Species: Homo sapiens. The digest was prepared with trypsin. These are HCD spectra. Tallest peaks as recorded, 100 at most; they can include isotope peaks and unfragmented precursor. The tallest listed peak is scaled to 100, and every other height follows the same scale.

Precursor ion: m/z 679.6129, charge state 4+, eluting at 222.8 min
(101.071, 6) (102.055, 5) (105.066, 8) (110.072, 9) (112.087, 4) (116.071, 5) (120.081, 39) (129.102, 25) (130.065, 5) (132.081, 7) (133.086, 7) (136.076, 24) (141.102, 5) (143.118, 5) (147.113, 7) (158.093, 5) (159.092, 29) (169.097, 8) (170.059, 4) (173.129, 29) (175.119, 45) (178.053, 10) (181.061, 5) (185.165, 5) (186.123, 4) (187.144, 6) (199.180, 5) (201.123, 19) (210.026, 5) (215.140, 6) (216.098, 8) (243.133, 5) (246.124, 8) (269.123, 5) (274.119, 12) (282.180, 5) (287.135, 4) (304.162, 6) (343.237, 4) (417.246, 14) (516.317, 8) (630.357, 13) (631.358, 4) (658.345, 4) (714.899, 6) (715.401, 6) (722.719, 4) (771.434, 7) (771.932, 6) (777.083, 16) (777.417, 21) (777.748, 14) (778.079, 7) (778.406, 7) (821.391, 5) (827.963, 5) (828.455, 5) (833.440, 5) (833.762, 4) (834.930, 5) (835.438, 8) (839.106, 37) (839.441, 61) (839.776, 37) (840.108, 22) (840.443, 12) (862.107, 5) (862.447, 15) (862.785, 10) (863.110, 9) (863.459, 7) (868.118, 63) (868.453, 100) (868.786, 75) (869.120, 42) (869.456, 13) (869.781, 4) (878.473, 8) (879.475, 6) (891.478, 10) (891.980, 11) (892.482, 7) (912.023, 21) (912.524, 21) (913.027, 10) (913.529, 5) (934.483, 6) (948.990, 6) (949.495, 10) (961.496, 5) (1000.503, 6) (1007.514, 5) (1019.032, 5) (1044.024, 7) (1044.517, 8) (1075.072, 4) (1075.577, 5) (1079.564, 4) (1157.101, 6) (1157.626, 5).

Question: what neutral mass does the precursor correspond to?
M = (m/z − 1.00728) × 4 = 2714.422 Da.

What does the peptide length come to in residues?
Residues: 21.

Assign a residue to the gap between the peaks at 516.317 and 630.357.
With a residue mass of 114.043, asparagine (N) matches the gap of 114.040.

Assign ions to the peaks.
175.12 (y1); 304.16 (y2); 417.25 (y3); 516.32 (y4); 630.36 (y5); 878.47 (y7); 1007.51 (y8); 834.93 (y13++); 891.48 (y14++); 948.99 (y15++); 722.72 (y17+++); 777.08 (y18+++); 839.11 (y19+++); 868.12 (y20+++); 201.12 (b2); 934.48 (b7); 158.09 (y1-NH3); 287.14 (y2-NH3); 1075.07 (y17-NH3++); 961.50 (b15-NH3++); 173.13 (a2); 187.14 (internal-IT-CO); 215.14 (internal-IT); 243.13 (internal-IE); 246.12 (internal-SW-CO); 274.12 (internal-SW); 101.07 (Q immonium); 102.06 (E immonium); 112.09 (R-NH3 immonium); 120.08 (F immonium); 136.08 (Y immonium); 159.09 (W immonium); 631.36 (y5 iso1); 777.42 (y18+++ iso1); 777.75 (y18+++ iso2); 778.08 (y18+++ iso3); 835.44 (y13++ iso1); 839.44 (y19+++ iso1); 839.78 (y19+++ iso2); 840.11 (y19+++ iso3); 868.45 (y20+++ iso1); 868.79 (y20+++ iso2); 869.12 (y20+++ iso3); 879.48 (y7 iso1); 891.98 (y14++ iso1); 892.48 (y14++ iso2); 949.50 (y15++ iso1); 1075.58 (y17-NH3++ iso1)

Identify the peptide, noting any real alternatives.
ISWYLRDIITRYQETFNVIER
Chance of being right: 99%
Alternative assignments: none

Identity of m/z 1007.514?
The peak at m/z 1007.514 comes from y8, that is, the last 8 residues (ETFNVIER), charge 1+.

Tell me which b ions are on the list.
b2 and b7.

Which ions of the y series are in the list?
y1, y2, y3, y4, y5, y7, y8, y13, y14, y15, y17, y18, y19 and y20.